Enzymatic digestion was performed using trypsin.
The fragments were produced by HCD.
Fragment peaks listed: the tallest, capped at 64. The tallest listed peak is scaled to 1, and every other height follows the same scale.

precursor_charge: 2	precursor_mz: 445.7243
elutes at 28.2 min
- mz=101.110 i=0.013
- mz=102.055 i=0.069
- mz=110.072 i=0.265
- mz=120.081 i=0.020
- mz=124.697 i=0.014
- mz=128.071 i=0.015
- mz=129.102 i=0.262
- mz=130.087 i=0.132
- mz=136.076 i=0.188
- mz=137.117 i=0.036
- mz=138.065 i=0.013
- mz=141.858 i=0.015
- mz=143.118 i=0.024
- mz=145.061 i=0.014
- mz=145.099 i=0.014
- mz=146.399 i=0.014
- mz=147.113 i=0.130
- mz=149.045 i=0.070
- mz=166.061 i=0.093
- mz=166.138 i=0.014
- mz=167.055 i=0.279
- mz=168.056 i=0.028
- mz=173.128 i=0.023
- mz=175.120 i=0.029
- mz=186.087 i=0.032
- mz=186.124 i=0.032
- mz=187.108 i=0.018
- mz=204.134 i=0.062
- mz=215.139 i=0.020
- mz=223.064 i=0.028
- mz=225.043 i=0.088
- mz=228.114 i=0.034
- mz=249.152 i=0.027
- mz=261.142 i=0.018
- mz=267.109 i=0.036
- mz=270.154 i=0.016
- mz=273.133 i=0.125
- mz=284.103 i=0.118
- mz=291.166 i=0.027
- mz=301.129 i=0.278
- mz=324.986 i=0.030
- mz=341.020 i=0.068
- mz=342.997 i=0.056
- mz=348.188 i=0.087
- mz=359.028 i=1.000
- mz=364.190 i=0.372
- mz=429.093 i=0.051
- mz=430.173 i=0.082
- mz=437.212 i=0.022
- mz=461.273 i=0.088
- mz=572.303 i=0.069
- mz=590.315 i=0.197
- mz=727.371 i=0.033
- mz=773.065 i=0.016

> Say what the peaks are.
147.113: y1
204.134: y2
291.166: y3
348.188: y4
461.273: y5
590.315: y6
727.371: y7
364.190: y7(2+)
301.129: b2
430.173: b3
129.102: y1-18
130.087: y1-17
186.124: y2-18
187.108: y2-17
572.303: y6-18
273.133: a2
437.212: precursor-17(2+)
145.061: int. GS
267.109: int. HQ[Deamidated]
110.072: imm. H
136.076: imm. Y

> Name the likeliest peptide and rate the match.
YHQ[Deamidated]IGSGK
Posterior probability: 99%

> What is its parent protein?
Heterogeneous nuclear ribonucleoprotein D-like (HNRNPDL, O14979), residues 295 to 302.